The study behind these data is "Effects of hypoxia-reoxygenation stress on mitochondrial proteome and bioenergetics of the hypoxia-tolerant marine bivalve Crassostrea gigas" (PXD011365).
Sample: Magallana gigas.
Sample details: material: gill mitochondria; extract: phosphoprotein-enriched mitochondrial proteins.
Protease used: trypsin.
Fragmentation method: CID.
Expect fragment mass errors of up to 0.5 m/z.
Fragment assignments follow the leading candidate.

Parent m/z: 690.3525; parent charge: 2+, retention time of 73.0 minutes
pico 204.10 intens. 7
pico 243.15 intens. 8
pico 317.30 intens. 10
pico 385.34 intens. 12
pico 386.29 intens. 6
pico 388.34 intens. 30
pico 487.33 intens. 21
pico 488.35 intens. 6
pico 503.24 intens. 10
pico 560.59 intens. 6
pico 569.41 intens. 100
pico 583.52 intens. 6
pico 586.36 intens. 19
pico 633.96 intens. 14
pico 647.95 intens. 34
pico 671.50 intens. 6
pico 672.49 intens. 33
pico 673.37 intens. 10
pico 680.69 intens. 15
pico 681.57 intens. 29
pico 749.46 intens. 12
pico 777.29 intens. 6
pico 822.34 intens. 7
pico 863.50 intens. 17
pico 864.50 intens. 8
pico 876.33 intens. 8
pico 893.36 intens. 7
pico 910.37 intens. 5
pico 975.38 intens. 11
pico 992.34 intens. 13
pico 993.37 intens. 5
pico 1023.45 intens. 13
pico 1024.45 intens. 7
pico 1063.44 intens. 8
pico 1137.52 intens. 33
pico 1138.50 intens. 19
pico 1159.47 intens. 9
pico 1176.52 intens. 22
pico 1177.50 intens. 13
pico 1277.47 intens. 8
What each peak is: 204.10 [y2], 317.30 [y3], 388.34 [y4], 487.33 [y5], 586.36 [y6], 749.46 [y7], 863.50 [y8], 1023.45 [y9], 1137.52 [y10], 569.41 [y10++], 633.96 [y11++], 243.15 [b2], 893.36 [b7], 992.34 [b8], 1063.44 [b9], 1176.52 [b10], 777.29 [b6-NH3], 876.33 [b7-NH3], 975.38 [b8-NH3], 1159.47 [b10-NH3], 681.57 [precursor-H2O++], 488.35 [y5 isotope], 864.50 [y8 isotope], 993.37 [b8 isotope], 1024.45 [y9 isotope], 1138.50 [y10 isotope], 1177.50 [b10 isotope]
ID: LENC[Carbamidomethyl]NYVVALGK (99%)
Mods: carbamidomethylation on C4
Calculated monoisotopic mass: 1378.6915 Da
Explained intensity: 74%
Bond coverage: 10 of 11
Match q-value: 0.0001
Order taken from the database: G11-K12